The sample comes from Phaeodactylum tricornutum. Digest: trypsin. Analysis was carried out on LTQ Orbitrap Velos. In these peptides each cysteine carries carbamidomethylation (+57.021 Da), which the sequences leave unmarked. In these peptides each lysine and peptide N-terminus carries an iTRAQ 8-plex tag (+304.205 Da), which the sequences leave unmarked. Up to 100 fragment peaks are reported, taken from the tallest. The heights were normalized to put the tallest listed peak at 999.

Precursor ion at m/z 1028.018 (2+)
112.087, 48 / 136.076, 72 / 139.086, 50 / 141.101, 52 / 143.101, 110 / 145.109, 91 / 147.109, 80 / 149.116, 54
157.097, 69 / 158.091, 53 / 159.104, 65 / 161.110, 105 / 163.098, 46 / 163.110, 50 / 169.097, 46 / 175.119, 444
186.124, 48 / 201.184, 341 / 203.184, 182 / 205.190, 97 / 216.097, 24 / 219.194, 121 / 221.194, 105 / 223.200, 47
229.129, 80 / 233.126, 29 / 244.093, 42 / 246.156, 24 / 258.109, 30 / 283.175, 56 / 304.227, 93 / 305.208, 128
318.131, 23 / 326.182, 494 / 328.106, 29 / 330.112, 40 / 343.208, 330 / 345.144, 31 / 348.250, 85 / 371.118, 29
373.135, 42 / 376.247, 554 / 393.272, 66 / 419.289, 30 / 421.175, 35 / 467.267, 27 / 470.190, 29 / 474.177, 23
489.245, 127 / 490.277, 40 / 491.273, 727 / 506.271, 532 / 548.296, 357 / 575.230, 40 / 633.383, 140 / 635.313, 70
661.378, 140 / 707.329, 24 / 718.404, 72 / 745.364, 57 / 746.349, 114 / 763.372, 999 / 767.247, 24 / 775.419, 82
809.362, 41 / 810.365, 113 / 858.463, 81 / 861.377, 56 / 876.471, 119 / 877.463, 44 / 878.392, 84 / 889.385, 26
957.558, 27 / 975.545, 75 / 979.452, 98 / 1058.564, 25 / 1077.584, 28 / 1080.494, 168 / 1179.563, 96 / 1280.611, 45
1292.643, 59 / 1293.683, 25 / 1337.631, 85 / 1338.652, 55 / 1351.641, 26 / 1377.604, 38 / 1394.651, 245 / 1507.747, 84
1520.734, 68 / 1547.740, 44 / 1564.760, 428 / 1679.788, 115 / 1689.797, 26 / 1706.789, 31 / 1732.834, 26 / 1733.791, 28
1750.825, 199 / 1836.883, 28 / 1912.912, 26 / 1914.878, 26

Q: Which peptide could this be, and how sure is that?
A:
  ADGLGGTVTTDQEYPAR	99%

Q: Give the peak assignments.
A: 763.37 y6 | 491.27 b2 | 376.25 b1 | 506.27 y4 | 326.18 y3-NH3 | 175.12 y1 | 1564.76 y15 | 548.30 b3 | 343.21 y3 | 1394.65 y13 | 1080.49 y9 | 661.38 b4 | 633.38 a4 | 489.25 y4-NH3 | 876.47 b7 | 1679.79 y16 | 746.35 y6-NH3 | 979.45 y8 | 1179.56 y10 | 1337.63 y12 | 348.25 a1 | 878.39 y7 | 1507.75 y14 | 775.42 b6 | 858.46 b7-H2O | 229.13 y2-NH3 | 975.55 b8 | 136.08 immonium Y | 718.40 b5 | 635.31 y5 | 745.36 y6-H2O | 861.38 y7-NH3 | 158.09 y1-NH3 | 141.10 int. PA-CO | 112.09 immonium R-NH3 | 169.10 int. PA | 1280.61 y11 | 1547.74 y15-NH3 | 373.14 int. DQE | 244.09 int. DQ | 258.11 int. QE | 1058.56 b9-H2O | 246.16 y2 | 216.10 int. GGT | 318.13 int. TTD

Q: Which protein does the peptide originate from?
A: Uncharacterized protein (PTTT1_LOCUS18811, A0A8J9X390), residues 38 to 54.

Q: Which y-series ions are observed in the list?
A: y1, y2, y3, y4, y5, y6, y7, y8, y9, y10, y11, y12, y13, y14, y15 and y16.

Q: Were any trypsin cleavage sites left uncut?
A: Zero.